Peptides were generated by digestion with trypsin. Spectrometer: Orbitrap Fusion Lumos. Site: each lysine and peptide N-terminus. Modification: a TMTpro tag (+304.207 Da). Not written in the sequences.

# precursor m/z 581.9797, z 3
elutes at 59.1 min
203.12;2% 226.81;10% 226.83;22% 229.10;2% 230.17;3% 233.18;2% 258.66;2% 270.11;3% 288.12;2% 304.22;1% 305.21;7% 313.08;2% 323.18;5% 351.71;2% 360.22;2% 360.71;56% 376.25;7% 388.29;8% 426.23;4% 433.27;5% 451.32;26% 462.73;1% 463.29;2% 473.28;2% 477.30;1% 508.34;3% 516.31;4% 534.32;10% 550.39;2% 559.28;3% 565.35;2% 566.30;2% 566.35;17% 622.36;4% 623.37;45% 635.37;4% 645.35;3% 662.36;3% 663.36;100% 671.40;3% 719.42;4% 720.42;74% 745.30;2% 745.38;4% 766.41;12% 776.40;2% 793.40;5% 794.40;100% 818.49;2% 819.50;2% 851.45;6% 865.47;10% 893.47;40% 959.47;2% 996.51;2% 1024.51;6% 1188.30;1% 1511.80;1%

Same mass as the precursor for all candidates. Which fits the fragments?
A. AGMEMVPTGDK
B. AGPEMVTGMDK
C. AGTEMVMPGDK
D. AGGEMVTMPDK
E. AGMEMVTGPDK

Chosen: C (AGTEMVMPGDK). Looking at matched b and y ions, we get 5 for A, 4 for B, 14 for C, 4 for D and 7 for E.

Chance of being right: 0.99
Identified fragments: 229.10 [MP internal], 270.11 [PGD internal], 288.12 [GTE internal], 305.21 [intact tag], 351.71 [y4-H2O++], 360.71 [y4++], 376.25 [b1], 426.23 [y5++], 433.27 [b2], 451.32 [y1], 516.31 [b3-H2O], 534.32 [b3], 566.35 [y2], 623.37 [y3], 635.37 [a4], 645.35 [b4-H2O], 663.36 [b4], 720.42 [y4], 766.41 [a5], 776.40 [b5-H2O], 794.40 [b5], 851.45 [y5], 865.47 [a6], 893.47 [b6], 996.51 [a7], 1024.51 [b7]